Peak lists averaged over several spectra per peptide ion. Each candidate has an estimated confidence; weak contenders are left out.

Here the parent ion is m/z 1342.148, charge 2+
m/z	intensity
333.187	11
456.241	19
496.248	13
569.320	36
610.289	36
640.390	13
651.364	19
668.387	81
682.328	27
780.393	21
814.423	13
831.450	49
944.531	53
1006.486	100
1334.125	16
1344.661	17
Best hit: DILNLVYIC[Carbamidomethyl]EC[Carbamidomethyl]NGLPEVANYWK, high
Molecular formula: C121H183N29O36S2 | Theoretical neutral mass: 2682.2822 Da
Fragment annotation:
1006.486	y8
668.387	b6
944.531	b8
831.450	b7
610.289	y4
569.320	b5
780.393	y6
456.241	b4
651.364	b6-NH3
640.390	a6
814.423	b7-NH3
496.248	y3
333.187	y2

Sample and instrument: This one is from Zea mays. Ions fragmented via CID.